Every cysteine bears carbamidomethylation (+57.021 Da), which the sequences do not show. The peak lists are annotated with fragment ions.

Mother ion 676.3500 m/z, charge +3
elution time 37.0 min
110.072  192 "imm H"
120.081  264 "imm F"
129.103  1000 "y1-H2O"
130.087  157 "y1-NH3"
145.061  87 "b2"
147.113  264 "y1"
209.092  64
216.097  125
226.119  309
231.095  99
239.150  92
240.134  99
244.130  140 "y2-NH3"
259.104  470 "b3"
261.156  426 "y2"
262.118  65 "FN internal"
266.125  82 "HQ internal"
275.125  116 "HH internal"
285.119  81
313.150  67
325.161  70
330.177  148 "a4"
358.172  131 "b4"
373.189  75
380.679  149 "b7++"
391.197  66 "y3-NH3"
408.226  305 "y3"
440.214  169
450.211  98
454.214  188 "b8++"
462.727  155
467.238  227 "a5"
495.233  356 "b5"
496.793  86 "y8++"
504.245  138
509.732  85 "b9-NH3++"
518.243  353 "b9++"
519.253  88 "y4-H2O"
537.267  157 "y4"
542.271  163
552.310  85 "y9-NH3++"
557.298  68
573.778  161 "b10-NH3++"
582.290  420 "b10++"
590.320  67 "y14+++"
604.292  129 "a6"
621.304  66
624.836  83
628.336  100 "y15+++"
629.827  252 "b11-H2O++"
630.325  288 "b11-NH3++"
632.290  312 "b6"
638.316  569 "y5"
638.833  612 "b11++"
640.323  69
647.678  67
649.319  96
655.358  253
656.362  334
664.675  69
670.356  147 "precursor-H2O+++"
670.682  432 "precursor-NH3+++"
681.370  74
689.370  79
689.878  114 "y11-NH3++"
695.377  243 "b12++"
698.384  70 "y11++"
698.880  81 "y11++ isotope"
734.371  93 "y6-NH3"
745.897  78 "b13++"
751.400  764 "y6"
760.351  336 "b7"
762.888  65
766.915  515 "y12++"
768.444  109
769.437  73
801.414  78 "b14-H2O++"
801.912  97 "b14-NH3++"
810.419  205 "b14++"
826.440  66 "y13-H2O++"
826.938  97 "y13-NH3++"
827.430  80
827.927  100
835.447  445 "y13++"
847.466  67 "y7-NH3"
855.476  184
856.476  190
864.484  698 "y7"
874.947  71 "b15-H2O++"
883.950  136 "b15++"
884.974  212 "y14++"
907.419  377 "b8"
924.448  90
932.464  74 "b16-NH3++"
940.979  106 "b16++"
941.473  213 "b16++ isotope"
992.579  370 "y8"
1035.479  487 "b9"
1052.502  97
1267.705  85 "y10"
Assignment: SGNVHHQFQKLLTEFNK
Confidence: highly likely
Monoisotopic mass: 2026.0385 Da | Precursor error: -5.1 ppm | Matched intensity: 79% | Order not shown by the fragments: S1-G2

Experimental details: This sample is of Homo sapiens origin. Protease: trypsin. Fragmentation technique: HCD.